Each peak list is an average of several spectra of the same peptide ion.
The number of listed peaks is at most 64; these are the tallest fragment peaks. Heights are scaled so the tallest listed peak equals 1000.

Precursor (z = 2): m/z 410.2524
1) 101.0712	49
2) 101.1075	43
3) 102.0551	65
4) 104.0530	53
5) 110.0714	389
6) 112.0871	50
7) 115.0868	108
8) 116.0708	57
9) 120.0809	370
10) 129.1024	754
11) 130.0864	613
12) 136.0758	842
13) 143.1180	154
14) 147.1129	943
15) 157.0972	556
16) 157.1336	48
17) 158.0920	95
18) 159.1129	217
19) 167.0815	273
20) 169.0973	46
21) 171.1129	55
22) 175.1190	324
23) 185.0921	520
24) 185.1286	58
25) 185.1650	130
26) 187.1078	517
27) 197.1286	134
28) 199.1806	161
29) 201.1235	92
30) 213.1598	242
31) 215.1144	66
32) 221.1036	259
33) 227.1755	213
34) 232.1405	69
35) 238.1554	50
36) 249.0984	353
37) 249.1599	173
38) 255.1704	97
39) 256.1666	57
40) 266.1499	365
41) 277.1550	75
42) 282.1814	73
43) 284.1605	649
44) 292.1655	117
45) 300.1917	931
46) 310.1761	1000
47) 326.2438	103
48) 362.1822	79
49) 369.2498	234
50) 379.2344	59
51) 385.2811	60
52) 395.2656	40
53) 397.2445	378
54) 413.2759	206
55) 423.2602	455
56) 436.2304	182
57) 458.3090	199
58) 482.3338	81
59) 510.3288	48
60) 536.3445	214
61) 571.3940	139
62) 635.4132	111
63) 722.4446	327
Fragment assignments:
- 147.1129: y(1) +K
- 310.1761: y(2) +Y
- 423.2602: y(3) +L
- 536.3445: y(4) +I
- 635.4132: y(5) +V
- 722.4446: y(6) +S
- 185.0921: b(2) +PS
- 284.1605: b(3) +V
- 397.2445: b(4) +I
- 510.3288: b(5) +L
- 129.1024: y(1)-H2O
- 130.0864: y(1)-NH3
- 292.1655: y(2)-H2O
- 167.0815: b(2)-H2O
- 266.1499: b(3)-H2O
- 379.2344: b(4)-H2O
- 157.0972: a(2)
- 256.1666: a(3)
- 369.2498: a(4)
- 482.3338: a(5)
- 159.1129: internal-SV-CO
- 169.0973: internal-SV-H2O
- 185.1650: internal-VI-CO
- 187.1078: internal-SV
- 199.1806: internal-IL-CO
- 213.1598: internal-VI
- 227.1755: internal-IL
- 249.1599: internal-LY-CO
- 277.1550: internal-LY
- 282.1814: internal-SVI-H2O
- 300.1917: internal-SVI
- 326.2438: internal-VIL
- 413.2759: internal-SVIL
- 101.1075: imm. K
- 136.0758: imm. Y
Interpretation: PSVILYK (almost certain, 99%)
Mods: none
Theoretical neutral mass: 818.4902 Da
Explained intensity: 76%
Protein's organism: Escherichia coli

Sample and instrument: The origin of the sample is Escherichia coli. Fragment ions were generated by HCD.